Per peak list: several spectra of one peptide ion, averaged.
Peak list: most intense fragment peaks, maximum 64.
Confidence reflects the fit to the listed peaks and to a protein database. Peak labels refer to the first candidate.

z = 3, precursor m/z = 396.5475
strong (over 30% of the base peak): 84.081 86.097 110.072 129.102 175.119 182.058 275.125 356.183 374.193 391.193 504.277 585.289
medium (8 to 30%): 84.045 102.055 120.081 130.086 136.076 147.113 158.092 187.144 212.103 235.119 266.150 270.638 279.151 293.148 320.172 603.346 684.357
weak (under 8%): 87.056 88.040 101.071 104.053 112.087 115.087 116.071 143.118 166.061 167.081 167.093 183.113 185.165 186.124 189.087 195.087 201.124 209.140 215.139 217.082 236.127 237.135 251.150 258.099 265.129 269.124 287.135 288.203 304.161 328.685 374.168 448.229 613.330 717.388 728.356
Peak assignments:
imm E-H2O 84.045
imm L/I 86.097
imm N 87.056
imm E 102.055
imm H 110.072
imm R-NH3 112.087
y1-NH3 158.092
y1 175.119
internal LS-H2O 183.113
internal SE-CO 189.087
internal LS 201.124
internal HV-CO 209.140
internal PN 212.103
internal SE 217.082
b4++ 236.127
internal HV 237.135
b2 275.125
y2-NH3 287.135
b5++ 293.148
y2 304.161
b3-H2O 356.183
y3-NH3 374.168
b3 374.193
y3 391.193
internal HVPN 448.229
y4 504.277
b5 585.289
y5 603.346
b6 684.357
y6 717.388
Proposed peptides:
* HHVPNVLSER	99%
Mods: none; Formula: C51H82N18O15; Bonds covered: 8 of 9; From protein: Cytosol aminopeptidase (pepA, P68767); Species: Escherichia coli

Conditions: The sample was sourced from Escherichia coli. Fragmentation: HCD.